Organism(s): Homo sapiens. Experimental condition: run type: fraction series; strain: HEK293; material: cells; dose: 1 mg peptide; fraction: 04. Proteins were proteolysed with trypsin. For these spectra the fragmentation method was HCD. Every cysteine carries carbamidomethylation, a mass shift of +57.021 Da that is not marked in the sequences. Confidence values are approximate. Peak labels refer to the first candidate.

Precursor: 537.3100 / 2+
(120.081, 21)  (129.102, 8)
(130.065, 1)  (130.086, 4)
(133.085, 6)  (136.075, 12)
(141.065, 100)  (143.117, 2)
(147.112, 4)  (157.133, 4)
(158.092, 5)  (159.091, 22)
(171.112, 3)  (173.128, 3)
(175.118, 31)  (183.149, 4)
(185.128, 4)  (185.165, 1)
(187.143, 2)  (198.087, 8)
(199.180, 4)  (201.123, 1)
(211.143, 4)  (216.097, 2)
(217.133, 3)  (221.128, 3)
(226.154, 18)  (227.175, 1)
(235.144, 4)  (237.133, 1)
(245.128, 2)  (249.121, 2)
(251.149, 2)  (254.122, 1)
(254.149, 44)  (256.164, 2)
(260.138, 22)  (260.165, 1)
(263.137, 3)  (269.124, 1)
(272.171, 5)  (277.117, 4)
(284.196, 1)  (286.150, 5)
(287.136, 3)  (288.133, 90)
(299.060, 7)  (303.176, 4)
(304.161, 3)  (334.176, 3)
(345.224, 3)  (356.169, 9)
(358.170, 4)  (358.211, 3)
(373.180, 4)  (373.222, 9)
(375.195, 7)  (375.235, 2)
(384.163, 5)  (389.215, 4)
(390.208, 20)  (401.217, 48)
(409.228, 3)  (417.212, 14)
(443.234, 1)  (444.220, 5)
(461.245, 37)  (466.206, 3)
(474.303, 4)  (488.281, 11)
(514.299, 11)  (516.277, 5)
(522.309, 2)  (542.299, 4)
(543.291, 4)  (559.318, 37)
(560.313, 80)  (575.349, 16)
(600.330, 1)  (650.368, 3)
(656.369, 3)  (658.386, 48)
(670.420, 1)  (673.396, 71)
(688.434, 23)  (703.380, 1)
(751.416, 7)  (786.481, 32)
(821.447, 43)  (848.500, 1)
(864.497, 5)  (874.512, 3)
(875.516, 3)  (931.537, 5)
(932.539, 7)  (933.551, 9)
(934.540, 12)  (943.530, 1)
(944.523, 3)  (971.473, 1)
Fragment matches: 175.118 [y1]; 303.176 [y2]; 390.208 [y3]; 461.245 [y4]; 560.313 [y5]; 673.396 [y6]; 786.481 [y7]; 933.551 [y8]; 141.065 [b1]; 288.133 [b2]; 401.217 [b3]; 514.299 [b4]; 158.092 [y1-NH3]; 286.150 [y2-NH3]; 373.180 [y3-NH3]; 443.234 [y4-H2O]; 444.220 [y4-NH3]; 542.299 [y5-H2O]; 543.291 [y5-NH3]; 656.369 [y6-NH3]; 260.138 [a2]; 373.222 [a3]; 143.117 [internal VA-CO]; 171.112 [internal VA]; 198.087 [internal SQ-H2O]; 199.180 [internal LL-CO]; 216.097 [internal SQ]; 227.175 [internal LL]; 269.124 [internal ASQ-H2O]; 284.196 [internal LVA]; 287.136 [internal ASQ]; 120.081 [immonium F]
Assignment: [Carbamyl]-PFLLVASQR - 0.90
Theoretical neutral mass: 1072.6029 Da
Error: +2.3 ppm
Matched intensity: 57%
Bond coverage: 8 of 8
From protein: Ribosome biogenesis protein BOP1 (BOP1, Q14137)
Residues: 592-600
Stretches of unproven order: none